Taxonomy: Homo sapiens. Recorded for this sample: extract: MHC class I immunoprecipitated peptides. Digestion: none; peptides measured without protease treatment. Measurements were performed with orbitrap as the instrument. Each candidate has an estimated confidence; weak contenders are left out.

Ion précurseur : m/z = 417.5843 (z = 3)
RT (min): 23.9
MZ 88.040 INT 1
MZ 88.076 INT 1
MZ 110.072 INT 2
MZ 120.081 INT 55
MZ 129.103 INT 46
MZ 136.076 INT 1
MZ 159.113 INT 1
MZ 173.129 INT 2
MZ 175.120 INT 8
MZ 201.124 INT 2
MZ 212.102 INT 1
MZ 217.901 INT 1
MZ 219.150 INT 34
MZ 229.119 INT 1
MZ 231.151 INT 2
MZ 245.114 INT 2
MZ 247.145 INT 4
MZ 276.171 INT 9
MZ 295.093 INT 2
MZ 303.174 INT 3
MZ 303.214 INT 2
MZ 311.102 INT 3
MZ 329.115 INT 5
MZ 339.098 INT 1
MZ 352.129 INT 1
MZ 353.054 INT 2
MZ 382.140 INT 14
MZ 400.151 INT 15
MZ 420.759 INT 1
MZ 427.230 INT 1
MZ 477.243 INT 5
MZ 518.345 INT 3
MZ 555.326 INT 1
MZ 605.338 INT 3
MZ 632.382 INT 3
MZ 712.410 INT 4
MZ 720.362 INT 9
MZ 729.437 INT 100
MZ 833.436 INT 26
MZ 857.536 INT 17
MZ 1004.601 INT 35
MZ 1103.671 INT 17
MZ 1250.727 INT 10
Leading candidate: FVFKPNSKKR
Match probability: 99%
Close rivals: n/a
Formula: C59H95N17O13; Theoretical neutral mass: 1249.7295 Da; Mass error: +1.2 ppm; Intensity explained: 65%; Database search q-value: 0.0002
Identified fragments: 729.437: y6; 120.081: Imm-F; 1004.601: y8; 219.150: a2; 857.536: y7; 1103.671: y9; 276.171: int FK; 175.120: y1; 247.145: b2; 712.410: y6-NH3; 632.382: y5; 518.345: y4; 303.214: y2; 420.759: y7-NH3^2; 427.230: int KPNS; 555.326: int PNSKK; 212.102: int PN